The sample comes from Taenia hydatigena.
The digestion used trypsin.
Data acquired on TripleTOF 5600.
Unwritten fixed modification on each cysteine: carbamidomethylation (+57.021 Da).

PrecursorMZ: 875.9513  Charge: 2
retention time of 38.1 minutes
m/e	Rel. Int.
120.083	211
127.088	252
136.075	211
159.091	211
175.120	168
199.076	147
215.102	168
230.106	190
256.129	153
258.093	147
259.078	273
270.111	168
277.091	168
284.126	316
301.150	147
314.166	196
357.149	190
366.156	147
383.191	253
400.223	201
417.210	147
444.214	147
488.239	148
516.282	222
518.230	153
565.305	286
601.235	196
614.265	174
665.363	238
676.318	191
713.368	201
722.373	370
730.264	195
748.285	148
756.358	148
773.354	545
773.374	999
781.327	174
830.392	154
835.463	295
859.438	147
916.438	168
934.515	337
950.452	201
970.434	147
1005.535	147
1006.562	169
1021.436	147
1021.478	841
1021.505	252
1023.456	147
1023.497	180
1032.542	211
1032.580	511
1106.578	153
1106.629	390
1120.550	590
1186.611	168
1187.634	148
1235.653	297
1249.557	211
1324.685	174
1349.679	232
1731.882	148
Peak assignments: {"175.120": "y1", "665.363": "y5", "722.373": "y6", "835.463": "y7", "1106.629": "y10", "1235.653": "y11", "916.438": "b9", "136.075": "imm. Y"}
First choice: EGESLETAVIGYVVER
ID confidence: 0.90
Close rivals: nothing close
Calculated monoisotopic mass: 1749.8785 Da | Error: +5.5 ppm | Bond coverage: 6 of 15 | From protein: Titin (TcWFU_007361, A0ABR4Q9N9) | Position in protein: 5089-5104 | Order not fixed by the main ion series: E1-L5, T7-V9, Y12-E15